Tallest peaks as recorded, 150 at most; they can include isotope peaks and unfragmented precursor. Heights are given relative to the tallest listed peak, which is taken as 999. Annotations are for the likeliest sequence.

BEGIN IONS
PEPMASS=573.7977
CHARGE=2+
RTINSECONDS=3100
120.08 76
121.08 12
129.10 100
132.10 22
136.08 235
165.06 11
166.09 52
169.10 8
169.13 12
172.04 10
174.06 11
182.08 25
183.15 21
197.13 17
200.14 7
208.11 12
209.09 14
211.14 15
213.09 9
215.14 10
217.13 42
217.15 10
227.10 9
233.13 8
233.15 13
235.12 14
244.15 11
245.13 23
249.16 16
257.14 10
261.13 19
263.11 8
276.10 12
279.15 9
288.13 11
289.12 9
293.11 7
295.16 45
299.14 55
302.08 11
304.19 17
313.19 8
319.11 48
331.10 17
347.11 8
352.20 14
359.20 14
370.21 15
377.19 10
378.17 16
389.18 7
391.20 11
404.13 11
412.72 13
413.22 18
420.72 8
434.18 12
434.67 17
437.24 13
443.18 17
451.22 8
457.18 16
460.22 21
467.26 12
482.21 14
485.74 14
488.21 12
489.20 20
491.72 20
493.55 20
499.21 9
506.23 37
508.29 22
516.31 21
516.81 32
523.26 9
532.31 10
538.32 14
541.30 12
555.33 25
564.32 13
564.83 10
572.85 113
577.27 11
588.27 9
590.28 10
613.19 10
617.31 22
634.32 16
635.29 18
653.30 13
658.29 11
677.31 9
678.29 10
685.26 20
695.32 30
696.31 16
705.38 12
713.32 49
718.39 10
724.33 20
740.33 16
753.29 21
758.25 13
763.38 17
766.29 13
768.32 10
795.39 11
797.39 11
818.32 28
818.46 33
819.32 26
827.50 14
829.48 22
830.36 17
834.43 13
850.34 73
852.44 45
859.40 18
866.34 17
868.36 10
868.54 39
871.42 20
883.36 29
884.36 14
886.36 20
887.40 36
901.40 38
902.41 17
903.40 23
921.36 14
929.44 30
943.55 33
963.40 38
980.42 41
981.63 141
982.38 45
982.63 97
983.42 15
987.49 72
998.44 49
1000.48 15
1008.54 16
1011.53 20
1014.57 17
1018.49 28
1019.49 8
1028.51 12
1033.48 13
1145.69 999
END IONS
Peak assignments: 132.10 y1 +L, 295.16 y2 +Y, 871.42 y7, 1018.49 y8 +F, 391.20 b3 +KFD, 506.23 b4 +D, 634.32 b5 +K, 852.44 b7 +FA, 1000.48 y8-H2O, 488.21 b4-H2O, 489.20 b4-NH3, 617.31 b5-NH3, 763.38 b6-H2O, 834.43 b7-H2O, 136.08 immonium Y, 1019.49 y8 isotope
Likeliest peptide: KFDDKFAYL
ID confidence: 90%
Runners-up: none in contention
Formula: C56H79N11O15
Theoretical neutral mass: 1145.5757 Da
Share of listed intensity explained: 13%
Bonds covered: 7 of 8
Source protein: Cytochrome P450 7B1 (CYP7B1, O75881)
Position in protein: 218-226
Taxon: Homo sapiens
Neutral mass: 1145.581 Da
Residues whose order the peaks leave open: F6-A7

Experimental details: The sample was taken from Homo sapiens. Recorded for this sample: strain: C1R.B*35:01; material: B-lymphoblastoid cells; genotype: transfected with HLA-B*35:01; treatment: uninfected; extract: HLA class I peptides immunopurified with W6/32 antibody; fraction: pool 4. Note that the peptides were measured with no protease digestion. Spectra were acquired on Q Exactive.